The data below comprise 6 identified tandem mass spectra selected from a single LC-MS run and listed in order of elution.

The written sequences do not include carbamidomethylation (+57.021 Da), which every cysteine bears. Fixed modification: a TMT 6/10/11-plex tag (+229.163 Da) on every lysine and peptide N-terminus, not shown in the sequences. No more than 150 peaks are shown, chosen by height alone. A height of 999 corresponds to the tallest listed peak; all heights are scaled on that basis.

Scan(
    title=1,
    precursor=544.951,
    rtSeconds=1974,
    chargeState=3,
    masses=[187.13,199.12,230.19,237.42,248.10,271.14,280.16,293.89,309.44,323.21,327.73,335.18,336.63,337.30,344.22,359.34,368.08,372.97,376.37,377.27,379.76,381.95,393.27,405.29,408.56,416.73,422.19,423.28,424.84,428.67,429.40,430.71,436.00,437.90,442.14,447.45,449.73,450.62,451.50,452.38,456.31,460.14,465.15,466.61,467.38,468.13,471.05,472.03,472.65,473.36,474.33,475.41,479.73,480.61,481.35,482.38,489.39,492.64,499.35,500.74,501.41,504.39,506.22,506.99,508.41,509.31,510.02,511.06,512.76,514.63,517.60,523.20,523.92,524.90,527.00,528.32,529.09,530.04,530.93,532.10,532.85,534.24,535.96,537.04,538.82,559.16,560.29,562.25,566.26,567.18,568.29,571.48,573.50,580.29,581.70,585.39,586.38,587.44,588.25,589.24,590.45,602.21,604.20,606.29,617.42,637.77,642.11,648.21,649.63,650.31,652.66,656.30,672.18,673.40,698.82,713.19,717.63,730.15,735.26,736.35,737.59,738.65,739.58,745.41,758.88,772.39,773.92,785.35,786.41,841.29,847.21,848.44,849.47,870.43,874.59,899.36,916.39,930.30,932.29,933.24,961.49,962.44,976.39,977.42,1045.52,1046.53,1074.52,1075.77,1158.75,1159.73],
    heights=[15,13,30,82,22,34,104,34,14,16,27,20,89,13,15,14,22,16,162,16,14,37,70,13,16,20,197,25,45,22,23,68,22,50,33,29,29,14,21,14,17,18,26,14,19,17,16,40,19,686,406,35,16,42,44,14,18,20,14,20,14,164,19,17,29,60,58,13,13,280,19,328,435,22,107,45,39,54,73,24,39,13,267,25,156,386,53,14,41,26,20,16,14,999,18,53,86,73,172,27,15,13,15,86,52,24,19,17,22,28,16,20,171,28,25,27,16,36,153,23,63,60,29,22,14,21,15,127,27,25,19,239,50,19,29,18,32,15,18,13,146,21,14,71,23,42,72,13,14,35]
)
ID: ENDFLLIHSCR (confident, 99%)
Mods: only the fixed ones
Elemental formula: C68[13C]4H114N19[15N]O21S
Monoisotopic mass: 1631.8293 Da
Protein match: GRB2-associated and regulator of MAPK protein (Garem1, Q3UFT3)
Location: 49-59
Species: Mus musculus
Order not fixed by the main ion series: S9-R11
Assigned peaks:
422.19	y3 +SCR
559.16	y4 +H
280.16	y4^2
672.18	y5 +I
336.63	y5^2
785.35	y6 +L
393.27	y6^2
449.73	y7^2 +L
1045.52	y8 +F
523.20	y8^2
637.77	y10^2 +ND
473.36	b2 +EN
588.25	b3 +D
735.26	b4 +F
848.44	b5 +L
961.49	b6 +L
1074.52	b7 +I
606.29	b8^2 +H
538.82	precursor-H2O^3
423.28	y3 iso1
589.24	b3 iso1
736.35	b4 iso1
786.41	y6 iso1
849.47	b5 iso1
962.44	b6 iso1

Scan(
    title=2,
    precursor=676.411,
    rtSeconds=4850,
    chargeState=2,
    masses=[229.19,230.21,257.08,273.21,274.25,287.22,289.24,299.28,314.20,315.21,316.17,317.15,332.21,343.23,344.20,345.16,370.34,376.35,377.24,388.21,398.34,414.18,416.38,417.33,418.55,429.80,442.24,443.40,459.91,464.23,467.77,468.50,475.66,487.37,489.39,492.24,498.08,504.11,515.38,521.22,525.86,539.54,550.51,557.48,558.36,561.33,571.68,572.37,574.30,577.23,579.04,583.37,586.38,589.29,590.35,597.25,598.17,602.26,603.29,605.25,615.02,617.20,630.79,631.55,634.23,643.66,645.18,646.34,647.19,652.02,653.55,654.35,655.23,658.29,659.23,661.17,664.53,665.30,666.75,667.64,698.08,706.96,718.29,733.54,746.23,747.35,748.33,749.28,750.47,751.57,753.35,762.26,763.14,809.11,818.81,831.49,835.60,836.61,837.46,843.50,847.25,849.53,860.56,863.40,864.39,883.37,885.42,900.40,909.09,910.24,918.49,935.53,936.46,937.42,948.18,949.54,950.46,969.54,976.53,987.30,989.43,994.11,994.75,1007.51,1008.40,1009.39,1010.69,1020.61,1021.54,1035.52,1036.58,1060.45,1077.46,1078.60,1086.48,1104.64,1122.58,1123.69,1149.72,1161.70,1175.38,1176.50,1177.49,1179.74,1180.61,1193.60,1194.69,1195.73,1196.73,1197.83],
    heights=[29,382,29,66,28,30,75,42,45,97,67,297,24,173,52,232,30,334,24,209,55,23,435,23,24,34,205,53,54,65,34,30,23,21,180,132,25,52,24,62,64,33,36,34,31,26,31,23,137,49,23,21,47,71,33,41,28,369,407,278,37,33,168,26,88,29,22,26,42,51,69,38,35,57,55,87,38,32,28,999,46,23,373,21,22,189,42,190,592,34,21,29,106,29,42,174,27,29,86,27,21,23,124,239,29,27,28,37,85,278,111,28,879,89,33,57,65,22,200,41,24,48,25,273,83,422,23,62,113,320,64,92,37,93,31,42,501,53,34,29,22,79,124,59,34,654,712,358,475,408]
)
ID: SVWFNLK (confident, 99%)
Mods: only the fixed ones
Elemental formula: C60[13C]8H104N12[15N]2O14
Monoisotopic mass: 1350.8066 Da
Protein match: Small ribosomal subunit protein uS5m (Mrps5, Q99N87)
Location: 422-428
Species: Mus musculus
Order not fixed by the main ion series: none
Assigned peaks:
376.35	y1 +K
489.39	y2 +L
603.29	y3 +N
750.47	y4 +F
936.46	y5 +W
1035.52	y6 +V
317.15	b1 +S
416.38	b2 +V
602.26	b3 +W
749.28	b4 +F
863.40	b5 +N
976.53	b6 +L
918.49	y5-H2O
289.24	a1
388.21	a2
574.30	a3
667.64	precursor-H2O^2
377.24	y1 iso1
417.33	b2 iso1
751.57	y4 iso1
864.39	b5 iso1
937.42	y5 iso1
1036.58	y6 iso1

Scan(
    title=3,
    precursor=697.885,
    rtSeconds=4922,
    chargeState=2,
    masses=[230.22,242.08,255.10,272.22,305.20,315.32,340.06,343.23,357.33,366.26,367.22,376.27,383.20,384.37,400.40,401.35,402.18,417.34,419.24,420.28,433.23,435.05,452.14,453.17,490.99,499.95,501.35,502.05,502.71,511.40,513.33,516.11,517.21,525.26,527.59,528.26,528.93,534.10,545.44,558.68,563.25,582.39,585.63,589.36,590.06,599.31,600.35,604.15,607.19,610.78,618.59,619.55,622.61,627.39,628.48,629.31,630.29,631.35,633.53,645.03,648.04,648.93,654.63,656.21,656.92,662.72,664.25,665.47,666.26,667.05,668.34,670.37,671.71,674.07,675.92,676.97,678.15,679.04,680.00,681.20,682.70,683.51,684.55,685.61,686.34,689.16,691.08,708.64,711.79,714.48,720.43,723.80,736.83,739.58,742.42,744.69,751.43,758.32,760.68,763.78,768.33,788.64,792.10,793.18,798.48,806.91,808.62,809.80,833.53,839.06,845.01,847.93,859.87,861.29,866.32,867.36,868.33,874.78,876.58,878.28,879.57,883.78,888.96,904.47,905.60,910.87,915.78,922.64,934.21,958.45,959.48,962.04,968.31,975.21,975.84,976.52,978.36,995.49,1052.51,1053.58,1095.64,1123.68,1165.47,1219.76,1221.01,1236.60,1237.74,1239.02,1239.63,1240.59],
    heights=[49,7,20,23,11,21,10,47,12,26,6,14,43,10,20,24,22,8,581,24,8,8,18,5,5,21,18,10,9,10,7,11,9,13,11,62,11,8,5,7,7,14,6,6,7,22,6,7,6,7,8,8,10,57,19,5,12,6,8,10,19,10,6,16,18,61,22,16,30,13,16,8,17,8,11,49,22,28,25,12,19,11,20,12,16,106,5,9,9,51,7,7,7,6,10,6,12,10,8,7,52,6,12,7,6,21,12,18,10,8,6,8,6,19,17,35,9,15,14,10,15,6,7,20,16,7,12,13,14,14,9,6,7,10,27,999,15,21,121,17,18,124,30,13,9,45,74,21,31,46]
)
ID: LGQVSFDFPR (confident, 99%)
Mods: only the fixed ones
Elemental formula: C62[13C]4H100N15[15N]O17
Monoisotopic mass: 1393.7557 Da
Protein match: Mitochondrial inner membrane m-AAA protease component AFG3L1 (Afg3l1, Q920A7)
Location: 662-671
Species: Mus musculus
Order not fixed by the main ion series: F6-D7, P9-R10
Assigned peaks:
272.22	y2 +PR
419.24	y3 +F
768.33	y6 +SFD
867.36	y7 +V
995.49	y8 +Q
1052.51	y9 +G
343.23	b1 +L
400.40	b2 +G
528.26	b3 +Q
627.39	b4 +V
714.48	b5 +S
976.52	b7 +FD
1123.68	b8 +F
255.10	y2-NH3
664.25	y5-NH3
383.20	b2-NH3
315.32	a1
599.31	a4
689.16	precursor-H2O^2
384.37	b2-NH3 iso1
420.28	y3 iso1
628.48	b4 iso1
868.33	y7 iso1
1053.58	y9 iso1

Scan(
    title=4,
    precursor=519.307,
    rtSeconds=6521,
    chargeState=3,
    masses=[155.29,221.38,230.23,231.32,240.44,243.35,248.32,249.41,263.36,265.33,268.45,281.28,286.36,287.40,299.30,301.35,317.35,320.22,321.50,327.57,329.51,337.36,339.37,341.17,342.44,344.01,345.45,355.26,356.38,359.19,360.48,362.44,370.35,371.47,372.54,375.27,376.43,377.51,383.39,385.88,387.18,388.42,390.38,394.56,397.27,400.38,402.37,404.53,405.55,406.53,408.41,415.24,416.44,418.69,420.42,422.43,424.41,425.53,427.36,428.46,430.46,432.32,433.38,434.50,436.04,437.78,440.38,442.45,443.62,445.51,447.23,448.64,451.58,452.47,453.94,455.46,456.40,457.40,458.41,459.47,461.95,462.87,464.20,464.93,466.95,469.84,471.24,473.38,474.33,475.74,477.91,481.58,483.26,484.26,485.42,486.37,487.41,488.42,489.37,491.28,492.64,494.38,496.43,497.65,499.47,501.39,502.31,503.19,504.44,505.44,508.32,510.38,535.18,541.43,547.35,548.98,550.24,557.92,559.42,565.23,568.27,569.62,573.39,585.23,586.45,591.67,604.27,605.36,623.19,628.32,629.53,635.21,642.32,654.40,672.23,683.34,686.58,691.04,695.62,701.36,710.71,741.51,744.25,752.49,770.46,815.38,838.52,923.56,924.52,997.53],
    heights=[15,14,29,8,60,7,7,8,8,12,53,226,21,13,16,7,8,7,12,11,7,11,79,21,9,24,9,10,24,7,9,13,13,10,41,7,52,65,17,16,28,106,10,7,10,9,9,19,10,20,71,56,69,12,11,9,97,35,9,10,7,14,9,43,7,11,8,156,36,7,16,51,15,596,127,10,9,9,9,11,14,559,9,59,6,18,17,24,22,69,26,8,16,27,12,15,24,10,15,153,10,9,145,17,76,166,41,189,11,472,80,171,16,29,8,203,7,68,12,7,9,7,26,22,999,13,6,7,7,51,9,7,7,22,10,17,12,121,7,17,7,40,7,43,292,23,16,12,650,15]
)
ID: VPM[Oxidation]LELSVPGIR (fairly confident, 90%)
Mods: oxidation on M3
Elemental formula: C67[13C]4H123N16[15N]O19S
Monoisotopic mass: 1554.9006 Da
Protein match: Sulfotransferase 1B1 (Sult1b1, Q9QWG7)
Location: 79-90
Species: Mus musculus
Order not fixed by the main ion series: V1-M3, L4-E5, P9-R12
Assigned peaks:
442.45	y4
541.43	y5 +V
628.32	y6 +S
741.51	y7 +L
573.39	b3 +VPM[Oxidation]
815.38	b5 +LE
464.93	b6^2 +L
508.32	b7^2 +S
424.41	y4-H2O
548.98	b8-H2O^2
425.53	y4-H2O iso1
443.62	y4 iso1

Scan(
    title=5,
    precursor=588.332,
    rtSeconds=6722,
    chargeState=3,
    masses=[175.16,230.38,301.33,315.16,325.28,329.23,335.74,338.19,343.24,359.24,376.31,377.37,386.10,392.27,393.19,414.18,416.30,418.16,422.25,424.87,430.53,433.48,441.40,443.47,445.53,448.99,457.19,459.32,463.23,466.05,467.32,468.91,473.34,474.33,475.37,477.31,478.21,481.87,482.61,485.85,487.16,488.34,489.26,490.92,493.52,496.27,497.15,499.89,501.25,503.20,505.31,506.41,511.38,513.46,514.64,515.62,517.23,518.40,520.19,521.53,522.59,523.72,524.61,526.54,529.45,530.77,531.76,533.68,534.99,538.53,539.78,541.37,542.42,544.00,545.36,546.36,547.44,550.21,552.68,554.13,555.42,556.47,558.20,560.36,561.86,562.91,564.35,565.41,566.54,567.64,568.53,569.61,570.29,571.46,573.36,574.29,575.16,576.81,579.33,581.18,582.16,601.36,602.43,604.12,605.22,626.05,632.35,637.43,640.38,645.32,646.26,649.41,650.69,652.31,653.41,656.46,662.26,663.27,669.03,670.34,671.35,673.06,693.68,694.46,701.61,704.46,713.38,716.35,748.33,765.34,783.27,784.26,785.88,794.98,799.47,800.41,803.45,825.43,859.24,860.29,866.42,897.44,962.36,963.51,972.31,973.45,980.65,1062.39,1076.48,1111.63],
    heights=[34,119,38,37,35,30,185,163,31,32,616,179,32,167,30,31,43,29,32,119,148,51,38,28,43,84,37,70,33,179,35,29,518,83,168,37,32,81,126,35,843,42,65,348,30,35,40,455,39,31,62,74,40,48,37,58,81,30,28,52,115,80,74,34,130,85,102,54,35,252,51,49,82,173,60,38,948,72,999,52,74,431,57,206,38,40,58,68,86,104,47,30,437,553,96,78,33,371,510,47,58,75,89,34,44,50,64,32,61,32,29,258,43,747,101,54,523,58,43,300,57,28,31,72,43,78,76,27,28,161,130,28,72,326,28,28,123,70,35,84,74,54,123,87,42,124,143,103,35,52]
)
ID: AAAQVLNTLWQYR (confident, 99%)
Mods: only the fixed ones
Elemental formula: C78[13C]4H128N21[15N]O21
Monoisotopic mass: 1761.9729 Da
Protein match: Plakophilin-4 (Pkp4, Q68FH0)
Location: 982-994
Species: Mus musculus
Order not fixed by the main ion series: A1-Q4
Assigned peaks:
175.16	y1 +R
338.19	y2 +Y
466.05	y3 +Q
652.31	y4 +W
765.34	y5 +L
866.42	y6 +T
490.92	y7^2 +N
547.44	y8^2 +L
571.46	b4
670.34	b5 +V
783.27	b6 +L
392.27	b6^2
897.44	b7 +N
499.89	b8^2 +T
1111.63	b9 +L
556.47	b9^2
649.41	b10^2 +W
794.98	b12^2 +QY
424.87	y6-H2O^2
481.87	y7-H2O^2
980.65	y7 or b8-H2O
653.41	y4 iso1
671.35	b5 iso1
784.26	b6 iso1

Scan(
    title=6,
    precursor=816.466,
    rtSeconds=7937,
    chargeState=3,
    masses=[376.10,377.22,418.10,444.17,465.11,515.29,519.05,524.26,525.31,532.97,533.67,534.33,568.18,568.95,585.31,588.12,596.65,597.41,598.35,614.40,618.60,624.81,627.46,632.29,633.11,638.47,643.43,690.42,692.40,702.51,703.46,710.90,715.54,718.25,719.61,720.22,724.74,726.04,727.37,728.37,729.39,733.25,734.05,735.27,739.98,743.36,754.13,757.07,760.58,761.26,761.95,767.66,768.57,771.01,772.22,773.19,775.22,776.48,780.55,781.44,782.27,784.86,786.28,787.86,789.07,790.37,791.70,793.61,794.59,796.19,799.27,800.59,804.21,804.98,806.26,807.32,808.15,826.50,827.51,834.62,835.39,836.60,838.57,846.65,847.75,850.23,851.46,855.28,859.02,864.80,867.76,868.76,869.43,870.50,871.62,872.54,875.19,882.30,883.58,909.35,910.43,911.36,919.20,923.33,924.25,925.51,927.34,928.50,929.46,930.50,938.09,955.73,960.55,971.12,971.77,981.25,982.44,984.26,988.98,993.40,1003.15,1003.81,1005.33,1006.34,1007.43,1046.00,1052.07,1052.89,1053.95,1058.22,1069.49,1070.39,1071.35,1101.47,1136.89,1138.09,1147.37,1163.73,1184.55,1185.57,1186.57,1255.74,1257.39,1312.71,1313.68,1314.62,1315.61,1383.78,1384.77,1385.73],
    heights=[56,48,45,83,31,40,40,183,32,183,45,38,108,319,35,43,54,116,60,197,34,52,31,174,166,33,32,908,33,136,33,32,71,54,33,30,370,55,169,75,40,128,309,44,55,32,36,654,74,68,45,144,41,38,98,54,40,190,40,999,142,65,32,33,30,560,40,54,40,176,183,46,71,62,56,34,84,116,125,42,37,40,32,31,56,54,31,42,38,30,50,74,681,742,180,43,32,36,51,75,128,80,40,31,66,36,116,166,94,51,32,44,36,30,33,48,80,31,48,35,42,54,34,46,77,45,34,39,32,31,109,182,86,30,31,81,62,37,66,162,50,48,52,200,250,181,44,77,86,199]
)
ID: VDAVLVTHAGADSLPGLNSLLR (confident, 99%)
Mods: only the fixed ones
Elemental formula: C105[13C]4H184N29[15N]O33
Monoisotopic mass: 2446.3747 Da
Protein match: Microtubule-associated protein 1S (Map1s, Q8C052)
Location: 278-299
Species: Mus musculus
Order not fixed by the main ion series: V1-D2, G16-R22
Assigned peaks:
772.22	y7
869.43	y8 +P
1069.49	y10 +SL
1184.55	y11 +D
1255.74	y12 +A
1312.71	y13 +G
1383.78	y14 +A
444.17	b2 +VD
515.29	b3 +A
614.40	b4 +V
727.37	b5 +L
826.50	b6 +V
927.34	b7 +T
532.97	b8^2 +H
632.29	b11^2 +AGA
733.25	b13^2 +DS
790.37	b14^2 +L
728.37	b5 iso1
773.19	y7 iso1

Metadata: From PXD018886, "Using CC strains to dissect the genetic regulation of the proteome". This one is from Mus musculus. The sample: material: liver; strain: Collaborative Cross inbred strains (mixed); mixed: 10 Collaborative Cross mice of both sexes plus pooled reference channel. Protease used: trypsin. The measurements used Orbitrap Fusion Lumos as the mass spectrometer and CID for fragmentation. Fragment tolerance: 0.5 m/z.